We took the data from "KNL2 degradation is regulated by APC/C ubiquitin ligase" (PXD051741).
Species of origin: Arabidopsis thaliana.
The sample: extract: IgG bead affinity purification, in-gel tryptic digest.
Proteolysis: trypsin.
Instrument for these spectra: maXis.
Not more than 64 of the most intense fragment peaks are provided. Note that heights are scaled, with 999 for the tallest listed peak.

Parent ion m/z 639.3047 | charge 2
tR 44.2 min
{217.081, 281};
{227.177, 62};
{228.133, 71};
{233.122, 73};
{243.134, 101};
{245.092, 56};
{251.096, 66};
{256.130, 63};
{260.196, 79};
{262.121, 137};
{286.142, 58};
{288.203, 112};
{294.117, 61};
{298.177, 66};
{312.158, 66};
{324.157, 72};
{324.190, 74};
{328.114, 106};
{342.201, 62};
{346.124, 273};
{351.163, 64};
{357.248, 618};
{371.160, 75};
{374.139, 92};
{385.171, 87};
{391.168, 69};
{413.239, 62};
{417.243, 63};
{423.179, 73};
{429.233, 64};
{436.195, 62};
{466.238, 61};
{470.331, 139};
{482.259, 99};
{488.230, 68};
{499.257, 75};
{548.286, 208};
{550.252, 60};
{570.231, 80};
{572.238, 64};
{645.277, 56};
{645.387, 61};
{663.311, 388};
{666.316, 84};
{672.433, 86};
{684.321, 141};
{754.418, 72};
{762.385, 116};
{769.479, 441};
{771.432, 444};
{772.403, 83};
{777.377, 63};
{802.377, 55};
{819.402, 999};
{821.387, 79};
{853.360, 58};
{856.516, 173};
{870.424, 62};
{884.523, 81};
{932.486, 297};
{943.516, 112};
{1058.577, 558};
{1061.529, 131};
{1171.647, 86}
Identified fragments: b2 (217.081), y2 (288.203), b3-18 (328.114), b3 (346.124), y3 (417.243), y4 (548.286), y5 (663.311), y6 (762.385), y7-17 (802.377), y7 (819.402), y8 (932.486), y9 (1061.529)
Likeliest peptide: SEELGVDMEIR
Probability: 99%
PTMs: none
Monoisotopic mass: 1276.5969 Da
Explained intensity: 34%
Backbone bonds with an ion: 8 of 10
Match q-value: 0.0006
Measured neutral mass: 1276.595 Da
Termini: one end was not made by the enzyme
Residues the ladder does not order: S1-E2, I10-R11